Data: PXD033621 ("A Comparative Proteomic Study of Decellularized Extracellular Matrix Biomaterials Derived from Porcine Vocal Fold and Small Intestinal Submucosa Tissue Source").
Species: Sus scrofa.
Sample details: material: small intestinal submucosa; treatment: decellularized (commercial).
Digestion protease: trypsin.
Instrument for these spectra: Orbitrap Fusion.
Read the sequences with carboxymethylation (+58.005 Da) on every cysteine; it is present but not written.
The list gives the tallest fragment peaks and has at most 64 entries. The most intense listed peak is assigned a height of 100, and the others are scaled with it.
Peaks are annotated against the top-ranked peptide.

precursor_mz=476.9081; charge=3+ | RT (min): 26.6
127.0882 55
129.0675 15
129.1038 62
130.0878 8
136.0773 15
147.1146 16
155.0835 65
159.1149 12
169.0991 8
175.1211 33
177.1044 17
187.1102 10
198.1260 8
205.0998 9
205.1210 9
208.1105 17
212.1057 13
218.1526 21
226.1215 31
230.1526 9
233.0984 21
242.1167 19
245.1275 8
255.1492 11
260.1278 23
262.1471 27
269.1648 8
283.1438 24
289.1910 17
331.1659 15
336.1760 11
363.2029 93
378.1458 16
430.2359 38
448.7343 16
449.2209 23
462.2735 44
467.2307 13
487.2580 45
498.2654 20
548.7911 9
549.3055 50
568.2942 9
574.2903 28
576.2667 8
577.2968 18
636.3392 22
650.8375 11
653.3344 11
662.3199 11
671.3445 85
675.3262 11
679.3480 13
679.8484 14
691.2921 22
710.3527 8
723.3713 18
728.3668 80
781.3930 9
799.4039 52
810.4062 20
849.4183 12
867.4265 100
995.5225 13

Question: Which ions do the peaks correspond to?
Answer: 129.0675 b2, 175.1211 y1, 245.1275 y2-NH3, 363.2029 y3, 462.2735 y4, 498.2654 y10++, 548.7911 y11++, 549.3055 y5, 568.2942 y12-H2O++, 577.2968 y12++, 636.3392 y6, 650.8375 y13++, 679.3480 y14++, 679.8484 y14++ M+1, 723.3713 y7, 810.4062 y8, 849.4183 y9-H2O, 867.4265 y9, 995.5225 y10

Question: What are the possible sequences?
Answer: AGFGTKGSSSSVTSR
Assignment confidence: 0.99

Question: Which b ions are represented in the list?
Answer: b2.

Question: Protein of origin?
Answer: Desmin (DES, P02540), residues 38 to 52; it is shared, with other genes numbering 3.

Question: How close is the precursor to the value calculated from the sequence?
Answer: Theory gives m/z 476.9074; the error is then +1.4 ppm.

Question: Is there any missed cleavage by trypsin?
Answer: The count is 1, after K6.